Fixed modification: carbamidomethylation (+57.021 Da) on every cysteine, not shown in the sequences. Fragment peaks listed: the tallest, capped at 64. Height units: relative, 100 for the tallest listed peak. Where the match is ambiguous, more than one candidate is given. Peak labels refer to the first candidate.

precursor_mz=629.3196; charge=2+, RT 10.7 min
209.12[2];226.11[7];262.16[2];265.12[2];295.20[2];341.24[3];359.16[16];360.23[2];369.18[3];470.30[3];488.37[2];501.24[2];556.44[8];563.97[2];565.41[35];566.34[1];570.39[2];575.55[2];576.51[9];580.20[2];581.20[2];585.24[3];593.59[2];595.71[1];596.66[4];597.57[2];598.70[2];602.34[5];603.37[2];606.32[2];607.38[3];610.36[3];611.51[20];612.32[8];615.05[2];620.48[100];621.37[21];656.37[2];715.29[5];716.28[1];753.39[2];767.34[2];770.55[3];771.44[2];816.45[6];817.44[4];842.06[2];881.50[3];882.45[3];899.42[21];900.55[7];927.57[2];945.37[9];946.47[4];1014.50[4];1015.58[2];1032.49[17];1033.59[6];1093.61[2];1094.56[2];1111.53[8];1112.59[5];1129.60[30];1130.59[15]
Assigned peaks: 262.16 (y2), 359.16 (y3), 602.34 (y5), 715.29 (y6), 816.45 (y7), 945.37 (y8), 1032.49 (y9), 1129.60 (y10), 565.41 (y10++), 226.11 (b2), 656.37 (b6), 899.42 (b8), 341.24 (y3-H2O), 470.30 (y4-H2O), 585.24 (y5-NH3), 1014.50 (y9-H2O), 209.12 (b2-NH3), 295.20 (b3-H2O), 753.39 (b7-NH3), 881.50 (b8-H2O), 620.48 (parent-H2O++), 360.23 (y3 iso1), 603.37 (y5 iso1), 716.28 (y6 iso1), 817.44 (y7 iso1), 900.55 (b8 iso1), 946.47 (y8 iso1), 1015.58 (y9-H2O iso1), 1033.59 (y9 iso1), 1130.59 (y10 iso1)
Top hit: KPSETLNEPDK
Reliability: 99%
PTMs: none
Monoisotopic mass: 1256.6248 Da
Mass error: -0.2 ppm
Share of listed intensity explained: 70%
Cleavages seen: 8 of 10
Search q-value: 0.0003
Species: Bacillus subtilis
Precursor neutral mass: 1256.625 Da
Residues whose order the peaks leave open: N7-E8, D10-K11

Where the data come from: Source species: Bacillus subtilis subsp. subtilis str. 168. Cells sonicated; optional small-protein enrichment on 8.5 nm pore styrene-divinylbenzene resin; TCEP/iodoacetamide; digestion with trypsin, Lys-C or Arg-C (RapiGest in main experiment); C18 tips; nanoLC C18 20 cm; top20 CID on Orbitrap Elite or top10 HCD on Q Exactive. Conditions of this sample: strain: 168 trp+; material: cells (intracellular proteins); extract: Lys-C digest; method: LTQ Orbitrap Elite, CID. Enzyme: trypsin. Spectra were acquired by CID fragmentation. The fragment scans are low resolution (about ±0.5 m/z).